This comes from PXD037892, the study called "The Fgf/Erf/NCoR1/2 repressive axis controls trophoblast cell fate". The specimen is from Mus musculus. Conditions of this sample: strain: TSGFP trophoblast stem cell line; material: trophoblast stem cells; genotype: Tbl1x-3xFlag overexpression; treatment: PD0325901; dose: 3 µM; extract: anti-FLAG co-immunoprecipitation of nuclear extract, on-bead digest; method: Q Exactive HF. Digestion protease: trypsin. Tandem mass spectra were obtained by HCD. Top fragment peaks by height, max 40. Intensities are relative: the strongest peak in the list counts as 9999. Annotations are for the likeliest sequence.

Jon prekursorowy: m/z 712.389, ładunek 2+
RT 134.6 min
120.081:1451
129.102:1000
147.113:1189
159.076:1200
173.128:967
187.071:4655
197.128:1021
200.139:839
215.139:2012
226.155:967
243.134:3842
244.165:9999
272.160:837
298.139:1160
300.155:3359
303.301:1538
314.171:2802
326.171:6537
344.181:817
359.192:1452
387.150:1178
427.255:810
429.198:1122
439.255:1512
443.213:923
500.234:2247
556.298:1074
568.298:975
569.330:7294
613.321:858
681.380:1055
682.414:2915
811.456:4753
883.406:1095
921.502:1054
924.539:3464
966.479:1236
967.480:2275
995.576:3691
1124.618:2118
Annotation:
y1-18 129.102
y1 147.113
a2 159.076
b2 187.071
int EI-28 215.139
y2-18 226.155
int EI 243.134
y2 244.165
a3 272.160
b3 300.155
int IEA 314.171
int PID 326.171
y3 359.192
int IEAI 427.255
b4 429.198
int LPID 439.255
int EIEA 443.213
b5 500.234
y5 569.330
b6 613.321
y6 682.414
y7 811.456
y8 924.539
y9 995.576
y10 1124.618
Candidate peptides:
- GEIEAIELPIDPK (99%)
Mods: none; Chemical formula: C64H106N14O22; Monoisotopic mass: 1422.7606 Da; Explained intensity: 80%; Backbone bonds with an ion: 10 of 12; From protein: Heterogeneous nuclear ribonucleoprotein A/B (Hnrnpab, Q99020); Residues: 183-195; Precursor neutral mass: 1422.763 Da; Order not fixed by the main ion series: G1-E2, P9-I10